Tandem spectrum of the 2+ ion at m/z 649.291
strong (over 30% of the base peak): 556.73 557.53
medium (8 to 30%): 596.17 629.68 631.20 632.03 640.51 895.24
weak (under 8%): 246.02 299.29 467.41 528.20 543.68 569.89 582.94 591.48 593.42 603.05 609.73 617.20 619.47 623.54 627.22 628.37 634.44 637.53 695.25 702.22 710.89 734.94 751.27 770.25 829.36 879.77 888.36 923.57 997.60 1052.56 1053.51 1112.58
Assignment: NMQ[Deamidated]DLVEEYR, 60%; alternatively N[Deamidated]MQDLVEEYR, 5%
The site of the modification is ambiguous.
Neutral mass: 1296.567 Da
Peak annotations (top candidate): 246.02: b2, 596.17: y4, 603.05: b5, 640.51: precursor-H2O++, 695.25: y5, 702.22: b6, 923.57: y7, 1052.56: y8, 1053.51: y8 isotope

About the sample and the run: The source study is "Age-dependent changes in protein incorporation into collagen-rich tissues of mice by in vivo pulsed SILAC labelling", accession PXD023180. The sample under study is from Mus musculus. Male mice were fed a heavy-lysine SILAC diet for 3-week pulses at different ages (weaning to 7 weeks, with or without a 3-week light chase; 12–15 weeks; 42–45 weeks). The study measured new protein incorporation into cartilage, bone, skin and plasma to follow proteome turnover during skeletal growth and ageing. The sample: treatment: pulsed SILAC heavy lysine diet. Proteolytic enzyme: trypsin. Fragmented using CID. MS2 resolution: low (0.5 m/z tolerance).